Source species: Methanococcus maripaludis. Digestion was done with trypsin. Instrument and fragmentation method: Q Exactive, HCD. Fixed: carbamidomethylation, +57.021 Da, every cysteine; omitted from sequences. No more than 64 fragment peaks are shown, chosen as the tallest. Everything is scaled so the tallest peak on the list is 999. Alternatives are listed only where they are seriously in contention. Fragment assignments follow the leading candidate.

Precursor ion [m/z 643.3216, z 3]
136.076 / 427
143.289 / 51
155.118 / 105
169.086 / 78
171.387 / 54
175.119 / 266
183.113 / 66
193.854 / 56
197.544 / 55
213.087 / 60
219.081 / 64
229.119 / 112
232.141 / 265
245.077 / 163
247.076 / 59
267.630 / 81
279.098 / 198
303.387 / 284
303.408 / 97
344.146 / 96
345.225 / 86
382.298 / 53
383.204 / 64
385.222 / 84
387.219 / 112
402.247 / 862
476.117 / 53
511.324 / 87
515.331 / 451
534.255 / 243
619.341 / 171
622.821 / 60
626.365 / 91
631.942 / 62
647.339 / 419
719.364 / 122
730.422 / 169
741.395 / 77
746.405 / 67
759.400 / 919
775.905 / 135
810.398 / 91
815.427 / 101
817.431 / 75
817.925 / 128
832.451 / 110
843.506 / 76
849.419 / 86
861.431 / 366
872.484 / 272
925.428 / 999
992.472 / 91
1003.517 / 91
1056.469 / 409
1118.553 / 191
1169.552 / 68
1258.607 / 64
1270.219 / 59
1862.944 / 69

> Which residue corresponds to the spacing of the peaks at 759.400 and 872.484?
The difference is 113.084, which corresponds to leucine or isoleucine (L/I), residue mass 113.084.

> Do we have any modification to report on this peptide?
Yes. Present: oxidation on M4.

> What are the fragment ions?
925.428: b7 | 759.400: y7 | 402.247: y4 | 515.331: y5 | 136.076: imm(Y) | 647.339: b5 | 1056.469: b8 | 861.431: b7-CH4SO | 872.484: y8 | 175.119: y1 | 232.141: y2 | 534.255: b4 | 279.098: int(YD) | 1118.553: y10 | 619.341: a5 | 245.077: int(DE) | 229.119: int(LD) | 387.219: b3 | 810.398: b6 | 992.472: b8-CH4SO | 626.365: y6-H2O | 1003.517: y9 | 345.225: y3 | 385.222: y4-NH3 | 267.630: b4(2+) | 741.395: y7-H2O | 1169.552: b9 | 746.405: b6-CH4SO | 219.081: int(DM-CO) | 247.076: int(DM)

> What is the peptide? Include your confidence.
RVMM[Oxidation]LYDMLDELGIGR - 0.90; or RVM[Oxidation]MLYDMLDELGIGR - 0.05
Same sequence; the site is what is uncertain.

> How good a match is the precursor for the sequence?
Calc. m/z 643.3195, error +3.3 ppm.

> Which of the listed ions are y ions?
y1, y2, y3, y4, y5, y7, y8, y9 and y10.

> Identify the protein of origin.
Hydrogenase iron-sulfur subunit (vhcD, A0A2L1C8B3), residues 85 to 100.